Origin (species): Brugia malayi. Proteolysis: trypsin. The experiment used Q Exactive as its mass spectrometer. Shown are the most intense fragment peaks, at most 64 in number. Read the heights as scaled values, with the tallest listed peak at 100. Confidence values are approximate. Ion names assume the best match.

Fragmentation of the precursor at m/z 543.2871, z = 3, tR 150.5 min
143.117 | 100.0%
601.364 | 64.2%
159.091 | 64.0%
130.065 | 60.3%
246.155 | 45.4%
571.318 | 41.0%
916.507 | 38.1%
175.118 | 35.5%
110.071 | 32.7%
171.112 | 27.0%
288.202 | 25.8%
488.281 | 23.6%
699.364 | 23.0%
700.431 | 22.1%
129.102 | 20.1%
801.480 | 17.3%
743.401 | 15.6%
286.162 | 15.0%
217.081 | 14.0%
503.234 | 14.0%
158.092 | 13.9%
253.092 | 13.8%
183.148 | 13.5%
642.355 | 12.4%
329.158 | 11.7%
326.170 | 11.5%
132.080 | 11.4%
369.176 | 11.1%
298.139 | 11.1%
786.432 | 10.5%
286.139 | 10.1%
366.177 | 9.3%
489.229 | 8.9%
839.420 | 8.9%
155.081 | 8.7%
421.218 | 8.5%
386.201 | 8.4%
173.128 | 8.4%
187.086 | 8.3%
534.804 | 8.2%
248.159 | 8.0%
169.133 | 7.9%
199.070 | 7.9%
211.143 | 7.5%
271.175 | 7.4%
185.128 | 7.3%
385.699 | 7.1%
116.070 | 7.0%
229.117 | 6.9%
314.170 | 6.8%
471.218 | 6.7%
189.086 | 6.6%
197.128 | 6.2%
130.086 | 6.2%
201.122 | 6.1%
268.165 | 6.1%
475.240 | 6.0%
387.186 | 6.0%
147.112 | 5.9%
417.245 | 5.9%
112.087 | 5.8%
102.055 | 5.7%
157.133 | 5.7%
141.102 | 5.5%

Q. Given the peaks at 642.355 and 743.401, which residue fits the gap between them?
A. The gap is 101.046, which matches threonine (T), residue mass 101.048.

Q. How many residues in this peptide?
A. Number of residues: 15.

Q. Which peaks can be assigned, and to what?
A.
y1 175.12
y2 246.16
y5 571.32
y5 2+ 286.16
y6 642.36
y7 743.40
b5 489.23
b7 699.36
y1-NH3 158.09
b5-H2O 471.22
int. PLD 326.17
R-NH3 immonium 112.09
W immonium 159.09

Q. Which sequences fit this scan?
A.
- KASDSPLWTAPLDAR (confidence 0.99)

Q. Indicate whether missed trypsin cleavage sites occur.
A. Uncut after K1; total 1.

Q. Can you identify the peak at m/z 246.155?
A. Ion y2 is the peak at m/z 246.155: the last 2 residues (AR), charge 1+.

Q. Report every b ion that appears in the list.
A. b5 and b7.

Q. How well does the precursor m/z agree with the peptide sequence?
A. With a calculated m/z of 543.2861, the error comes to +1.8 ppm.